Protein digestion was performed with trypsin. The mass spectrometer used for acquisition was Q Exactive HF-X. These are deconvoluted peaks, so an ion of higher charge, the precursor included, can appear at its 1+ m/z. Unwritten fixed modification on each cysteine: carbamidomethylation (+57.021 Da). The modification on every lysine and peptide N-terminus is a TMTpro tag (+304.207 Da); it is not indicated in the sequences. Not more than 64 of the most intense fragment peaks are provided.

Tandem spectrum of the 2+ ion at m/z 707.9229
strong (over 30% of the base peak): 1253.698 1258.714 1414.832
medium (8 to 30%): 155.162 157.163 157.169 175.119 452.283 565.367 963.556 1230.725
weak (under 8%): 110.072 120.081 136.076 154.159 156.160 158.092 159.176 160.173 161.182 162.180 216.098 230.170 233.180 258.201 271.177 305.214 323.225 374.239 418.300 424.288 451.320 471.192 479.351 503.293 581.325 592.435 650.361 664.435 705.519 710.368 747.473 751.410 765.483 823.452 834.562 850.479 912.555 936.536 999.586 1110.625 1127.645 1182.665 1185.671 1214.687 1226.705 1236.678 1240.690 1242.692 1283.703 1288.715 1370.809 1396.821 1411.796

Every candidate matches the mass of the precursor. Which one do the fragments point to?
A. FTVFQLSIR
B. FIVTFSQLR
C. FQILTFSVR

B fits best.

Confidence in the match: 0.99
Peaks accounted for: [(175.119, "y1"), (503.293, "y4"), (650.361, "y5"), (751.410, "y6"), (850.479, "y7"), (963.556, "y8"), (452.283, "b1"), (565.367, "b2"), (664.435, "b3"), (765.483, "b4"), (912.555, "b5"), (999.586, "b6"), (1127.645, "b7"), (158.092, "y1-NH3"), (271.177, "y2-NH3"), (747.473, "b4-H2O"), (1110.625, "b7-NH3"), (424.288, "a1"), (1414.832, "parent"), (120.081, "immonium F"), (305.214, "tag ion")]